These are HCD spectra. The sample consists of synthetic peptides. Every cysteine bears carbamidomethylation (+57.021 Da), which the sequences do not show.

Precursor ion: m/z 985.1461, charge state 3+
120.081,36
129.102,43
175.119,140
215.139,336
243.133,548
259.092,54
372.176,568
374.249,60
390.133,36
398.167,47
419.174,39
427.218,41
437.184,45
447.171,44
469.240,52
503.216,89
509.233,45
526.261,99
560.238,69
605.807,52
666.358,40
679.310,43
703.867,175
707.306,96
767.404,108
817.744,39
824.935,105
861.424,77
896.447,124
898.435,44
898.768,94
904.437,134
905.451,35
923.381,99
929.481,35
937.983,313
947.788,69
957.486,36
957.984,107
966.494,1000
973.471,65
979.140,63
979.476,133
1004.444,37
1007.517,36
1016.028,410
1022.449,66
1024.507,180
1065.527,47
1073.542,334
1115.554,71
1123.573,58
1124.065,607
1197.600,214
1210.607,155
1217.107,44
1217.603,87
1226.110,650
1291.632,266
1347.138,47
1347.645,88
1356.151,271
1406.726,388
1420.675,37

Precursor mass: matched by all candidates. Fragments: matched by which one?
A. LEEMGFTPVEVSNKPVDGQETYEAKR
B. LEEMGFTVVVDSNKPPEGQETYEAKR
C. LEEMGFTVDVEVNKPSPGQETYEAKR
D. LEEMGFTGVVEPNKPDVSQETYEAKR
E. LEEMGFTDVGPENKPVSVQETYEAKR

E, which is LEEMGFTDVGPENKPVSVQETYEAKR. Ion types: b and y; matched: 19 for A, 18 for B, 20 for C, 20 for D and 29 for E.

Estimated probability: 99%
Matched peaks:
120.081 → immonium F
175.119 → y1
215.139 → a2
243.133 → b2
259.092 → int. EE
372.176 → b3
374.249 → y3
390.133 → int. EEM
398.167 → int. GPEN
437.184 → int. MGFT
469.240 → int. PENK
503.216 → b4
560.238 → b5
605.807 → y10 2+
666.358 → y5
679.310 → a6
703.867 → y12 2+
707.306 → b6
767.404 → y6
824.935 → y14 2+
861.424 → y23 3+
896.447 → y7
904.437 → y24 3+
923.381 → b8
937.983 → y16 2+
957.486 → y17-H2O 2+
957.984 → y17-NH3 2+
966.494 → y17 2+
979.140 → p-H2O 3+
979.476 → p-NH3 3+
1004.444 → b9-H2O
1007.517 → y18-NH3 2+
1016.028 → y18 2+
1022.449 → b9
1024.507 → y8
1073.542 → y19 2+
1115.554 → y20-NH3 2+
1123.573 → y9
1124.065 → y20 2+
1197.600 → y21 2+
1210.607 → y10
1217.107 → y22-H2O 2+
1217.603 → y22-NH3 2+
1226.110 → y22 2+
1291.632 → y23 2+
1347.138 → y24-H2O 2+
1347.645 → y24-NH3 2+
1356.151 → y24 2+
1406.726 → y12
1420.675 → y25 2+